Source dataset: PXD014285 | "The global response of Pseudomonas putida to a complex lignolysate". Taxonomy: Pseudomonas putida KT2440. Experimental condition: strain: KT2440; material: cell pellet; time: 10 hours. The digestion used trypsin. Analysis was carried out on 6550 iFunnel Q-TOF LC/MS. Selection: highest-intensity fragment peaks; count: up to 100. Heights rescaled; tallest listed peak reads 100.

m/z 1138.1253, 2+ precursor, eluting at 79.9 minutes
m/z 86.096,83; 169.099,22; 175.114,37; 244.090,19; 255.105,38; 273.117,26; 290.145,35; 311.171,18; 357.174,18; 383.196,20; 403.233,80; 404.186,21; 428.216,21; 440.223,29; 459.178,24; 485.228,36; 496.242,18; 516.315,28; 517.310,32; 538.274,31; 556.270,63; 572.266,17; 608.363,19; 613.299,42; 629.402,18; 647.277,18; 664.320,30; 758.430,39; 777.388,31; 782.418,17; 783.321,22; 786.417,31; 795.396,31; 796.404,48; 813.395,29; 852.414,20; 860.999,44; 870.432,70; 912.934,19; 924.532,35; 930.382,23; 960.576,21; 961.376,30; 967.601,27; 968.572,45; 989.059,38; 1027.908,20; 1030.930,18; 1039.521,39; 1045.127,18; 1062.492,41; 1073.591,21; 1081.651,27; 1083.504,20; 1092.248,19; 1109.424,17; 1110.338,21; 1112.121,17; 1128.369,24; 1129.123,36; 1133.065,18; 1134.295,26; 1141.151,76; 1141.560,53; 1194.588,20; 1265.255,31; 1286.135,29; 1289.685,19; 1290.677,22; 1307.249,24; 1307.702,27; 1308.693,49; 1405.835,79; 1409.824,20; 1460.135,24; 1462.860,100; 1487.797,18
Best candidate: DAIGAGAGSLGPLNLPLEIIIDR, 99%
PTMs: none | Elemental formula: C101H171N27O32 | Theoretical neutral mass: 2274.2583 Da | Precursor mass error: -9.8 ppm | Residues whose order the peaks leave open: D1-G4, S9-L10, P12-N14, P16-L17, D22-R23
Annotated peaks:
- 86.096: L/I immonium
- 273.117: y2-NH3
- 290.145: y2
- 357.174: b4
- 403.233: y3
- 428.216: b5
- 485.228: b6
- 516.315: y4
- 556.270: b7
- 613.299: b8
- 629.402: y5
- 758.430: y6
- 795.396: b10-H2O
- 813.395: b10
- 852.414: b11-H2O
- 870.432: b11
- 924.532: y18^2
- 968.572: y8
- 1081.651: y9
- 1129.123: p-H2O^2
- 1194.588: b14
- 1289.685: b15-H2O
- 1290.677: b15-NH3
- 1307.702: b15
- 1405.835: y12
- 1462.860: y13